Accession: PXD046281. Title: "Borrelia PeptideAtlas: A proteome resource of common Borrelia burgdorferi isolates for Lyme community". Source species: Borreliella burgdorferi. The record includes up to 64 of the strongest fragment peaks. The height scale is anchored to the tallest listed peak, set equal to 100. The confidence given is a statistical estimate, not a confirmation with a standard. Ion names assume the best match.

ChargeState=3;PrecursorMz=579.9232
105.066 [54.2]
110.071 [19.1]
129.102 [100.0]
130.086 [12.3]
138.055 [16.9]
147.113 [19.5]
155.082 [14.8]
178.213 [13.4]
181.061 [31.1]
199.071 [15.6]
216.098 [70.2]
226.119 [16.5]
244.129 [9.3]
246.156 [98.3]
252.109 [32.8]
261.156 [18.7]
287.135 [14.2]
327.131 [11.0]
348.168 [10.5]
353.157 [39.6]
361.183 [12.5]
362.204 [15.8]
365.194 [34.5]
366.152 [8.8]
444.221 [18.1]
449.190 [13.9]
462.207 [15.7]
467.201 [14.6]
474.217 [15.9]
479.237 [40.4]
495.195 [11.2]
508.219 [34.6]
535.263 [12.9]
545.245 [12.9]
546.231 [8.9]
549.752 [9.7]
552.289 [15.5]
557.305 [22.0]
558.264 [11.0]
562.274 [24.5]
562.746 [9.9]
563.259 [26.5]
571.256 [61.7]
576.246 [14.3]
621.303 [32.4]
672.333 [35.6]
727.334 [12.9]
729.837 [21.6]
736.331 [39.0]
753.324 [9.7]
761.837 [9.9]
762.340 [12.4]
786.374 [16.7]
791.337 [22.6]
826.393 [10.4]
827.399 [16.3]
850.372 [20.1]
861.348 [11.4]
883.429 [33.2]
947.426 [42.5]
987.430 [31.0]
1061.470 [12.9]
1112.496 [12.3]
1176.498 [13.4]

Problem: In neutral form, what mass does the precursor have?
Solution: From (m/z − 1.00728) × 3 we get 1736.748 Da.

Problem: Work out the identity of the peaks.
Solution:
y2 +AR 246.156
y3 +D 361.183
y4 +M[+15.9949] 508.219
y5 +L 621.303
y6 +D 736.331
y7 +N 850.372
y8 +P 947.426
y8^2 474.217
y9 +N 1061.470
y10 +D 1176.498
y13^2 +AM[+15.9949]K 761.837
b2 +SQ 216.098
b3 +A 287.135
b7 791.337
y4-64 444.221
y5-64 557.305
y6-64 672.333
y7-64 786.374
y8-64 883.429
y10-64 1112.496
y13-64^2 729.837
y13-17^2 753.324
b2-17 199.071
b5-17 545.245
b7-64 727.334
internal-DNP 327.131
internal-AM[+15.9949]KD 462.207
y13^2 isotope 762.340

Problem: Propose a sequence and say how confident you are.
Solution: SQAM[+15.9949]KDNPNDLM[+15.9949]DAR - 99%

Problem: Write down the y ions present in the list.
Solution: y2, y3, y4, y5, y6, y7, y8, y9, y10 and y13.

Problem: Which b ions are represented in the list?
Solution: b2, b3 and b7.

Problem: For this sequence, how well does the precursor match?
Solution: We calculate m/z 579.9225, so the error is +1.1 ppm.

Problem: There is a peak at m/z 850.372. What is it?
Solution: The peak at m/z 850.372 is assigned to y7, which represents the last 7 residues (NDLMDAR), charge 1+.